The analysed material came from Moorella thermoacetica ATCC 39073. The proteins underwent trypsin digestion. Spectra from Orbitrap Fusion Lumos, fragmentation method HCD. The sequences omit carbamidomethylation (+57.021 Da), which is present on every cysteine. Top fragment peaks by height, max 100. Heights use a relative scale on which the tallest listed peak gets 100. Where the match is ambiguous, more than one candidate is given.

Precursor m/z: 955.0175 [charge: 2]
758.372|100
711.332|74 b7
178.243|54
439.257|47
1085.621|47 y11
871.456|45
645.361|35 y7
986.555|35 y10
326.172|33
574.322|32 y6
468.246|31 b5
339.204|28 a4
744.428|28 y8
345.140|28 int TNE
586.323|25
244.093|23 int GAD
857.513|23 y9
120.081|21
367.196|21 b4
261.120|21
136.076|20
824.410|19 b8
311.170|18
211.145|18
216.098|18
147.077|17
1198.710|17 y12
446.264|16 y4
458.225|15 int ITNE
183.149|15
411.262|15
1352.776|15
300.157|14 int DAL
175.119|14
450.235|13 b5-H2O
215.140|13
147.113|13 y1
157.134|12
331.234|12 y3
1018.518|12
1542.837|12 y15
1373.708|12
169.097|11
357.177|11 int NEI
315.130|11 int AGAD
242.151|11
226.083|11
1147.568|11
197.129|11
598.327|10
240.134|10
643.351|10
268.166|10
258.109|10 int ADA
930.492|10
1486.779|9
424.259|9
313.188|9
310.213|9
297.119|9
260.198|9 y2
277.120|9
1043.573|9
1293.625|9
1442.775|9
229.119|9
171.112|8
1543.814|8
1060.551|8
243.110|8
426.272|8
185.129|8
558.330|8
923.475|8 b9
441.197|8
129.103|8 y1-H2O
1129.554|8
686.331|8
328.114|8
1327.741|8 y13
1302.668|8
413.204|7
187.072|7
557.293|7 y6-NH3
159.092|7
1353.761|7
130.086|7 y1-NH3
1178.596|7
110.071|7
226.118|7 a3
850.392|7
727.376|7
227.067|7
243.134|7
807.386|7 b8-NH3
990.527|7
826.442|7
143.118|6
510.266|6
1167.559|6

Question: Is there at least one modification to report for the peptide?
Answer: Yes. Modification entry: cyclisation to pyroglutamate on the N-terminus.

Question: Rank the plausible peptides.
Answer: (pyro)-QAAITNEIVEIVAGADALK (confidence 99%)

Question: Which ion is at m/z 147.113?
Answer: Ion: y1. m/z: 147.113. Corresponds to the last residue (K), charge 1+.

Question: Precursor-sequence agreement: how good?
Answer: The m/z calculates to 955.0175, so the error is 0.0 ppm.